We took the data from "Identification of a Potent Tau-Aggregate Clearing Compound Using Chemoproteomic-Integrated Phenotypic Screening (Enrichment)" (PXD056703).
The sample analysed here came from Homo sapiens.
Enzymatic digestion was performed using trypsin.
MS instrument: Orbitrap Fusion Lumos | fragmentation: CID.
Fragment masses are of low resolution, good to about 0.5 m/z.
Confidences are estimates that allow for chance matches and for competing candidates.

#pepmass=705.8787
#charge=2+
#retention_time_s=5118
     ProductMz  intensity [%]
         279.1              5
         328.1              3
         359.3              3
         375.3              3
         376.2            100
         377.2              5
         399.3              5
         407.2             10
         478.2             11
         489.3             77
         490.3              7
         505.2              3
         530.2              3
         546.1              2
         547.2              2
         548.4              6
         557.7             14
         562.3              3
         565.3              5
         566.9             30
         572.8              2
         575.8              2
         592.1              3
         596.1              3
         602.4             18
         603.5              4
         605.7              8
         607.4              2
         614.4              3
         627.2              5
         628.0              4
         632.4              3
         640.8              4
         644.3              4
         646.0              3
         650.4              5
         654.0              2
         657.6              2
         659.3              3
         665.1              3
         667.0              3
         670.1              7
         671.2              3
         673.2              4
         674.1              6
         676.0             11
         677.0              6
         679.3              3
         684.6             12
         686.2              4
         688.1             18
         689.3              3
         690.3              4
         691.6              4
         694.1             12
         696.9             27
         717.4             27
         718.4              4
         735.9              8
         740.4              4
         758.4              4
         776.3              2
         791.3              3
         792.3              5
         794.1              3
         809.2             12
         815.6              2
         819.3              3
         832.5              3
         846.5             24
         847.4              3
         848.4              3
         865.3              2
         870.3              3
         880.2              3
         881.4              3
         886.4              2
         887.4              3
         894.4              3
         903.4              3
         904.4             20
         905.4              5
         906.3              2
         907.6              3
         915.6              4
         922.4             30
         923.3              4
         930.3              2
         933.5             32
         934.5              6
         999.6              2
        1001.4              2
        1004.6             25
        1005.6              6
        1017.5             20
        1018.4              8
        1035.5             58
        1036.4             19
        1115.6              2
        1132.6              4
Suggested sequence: FMQASEDLLK(tmt) - 0.99
Elemental formula: C60[13C]4H104N13[15N]O19S; Monoisotopic mass: 1409.7427 Da; Explained intensity: 70%; Backbone bonds with an ion: 8 of 9; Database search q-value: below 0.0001; Neutral mass: 1409.743 Da
Labelled peaks: y1 (376.2); y2 (489.3); b9 (1035.5); y6 (933.5); y8++ (566.9); b8 (922.4); y4 (717.4); precursor-H2O++ (696.9); y7 (1004.6); y5 (846.5); b9-H2O (1017.5); b8-H2O (904.4); b9 isotope (1036.4); y3 (602.4); b6 (694.1); b7 (809.2); b4 (478.2); b3 (407.2); y2 isotope (490.3); y6 isotope (934.5); y7 isotope (1005.6); y1 isotope (377.2); b7-NH3 (792.3); b5 (565.3); b2 (279.1); y4 isotope (718.4); y3 isotope (603.5); b8 isotope (923.3); y6-H2O (915.6); y8 (1132.6); y5 isotope (847.4); y1-NH3 (359.3); b7-H2O (791.3); y8-NH3 (1115.6)